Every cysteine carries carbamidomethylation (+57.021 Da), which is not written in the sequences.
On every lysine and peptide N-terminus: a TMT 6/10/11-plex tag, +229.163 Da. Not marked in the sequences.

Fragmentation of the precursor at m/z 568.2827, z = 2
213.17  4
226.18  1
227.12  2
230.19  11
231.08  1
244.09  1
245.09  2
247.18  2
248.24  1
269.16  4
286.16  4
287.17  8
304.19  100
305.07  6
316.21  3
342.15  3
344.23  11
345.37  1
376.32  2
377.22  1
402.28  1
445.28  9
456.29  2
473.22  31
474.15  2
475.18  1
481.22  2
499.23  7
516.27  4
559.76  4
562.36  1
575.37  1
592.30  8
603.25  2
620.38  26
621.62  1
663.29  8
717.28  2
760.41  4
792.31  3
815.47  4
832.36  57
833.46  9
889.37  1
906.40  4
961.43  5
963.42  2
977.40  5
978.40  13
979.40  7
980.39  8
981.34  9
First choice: NEFPDER [0.99]
Molecular formula: C46[13C]4H75N12[15N]O17
Calculated monoisotopic mass: 1134.5508 Da
Backbone bonds with an ion: 6 of 6
Protein match: Glycerophosphodiester phosphodiesterase 1 (Gde1, Q9JL56)
Precursor neutral mass: 1134.551 Da
Stretches of unproven order: none
Assignments: 304.19: y2; 516.27: y4; 663.29: y5; 792.31: y6; 344.23: b1; 473.22: b2; 620.38: b3; 717.28: b4; 832.36: b5; 961.43: b6; 286.16: y2-H2O; 287.17: y2-NH3; 499.23: y4-NH3; 815.47: b5-NH3; 316.21: a1; 445.28: a2; 592.30: a3; 474.15: b2 isotope; 833.46: b5 isotope

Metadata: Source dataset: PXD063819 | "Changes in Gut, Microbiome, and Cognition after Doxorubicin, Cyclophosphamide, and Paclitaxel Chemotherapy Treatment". organism=Mus musculus. The peptides result from digestion with trypsin. MS instrument: Orbitrap Eclipse. Low-resolution MS/MS; allow 0.5 m/z on fragment masses.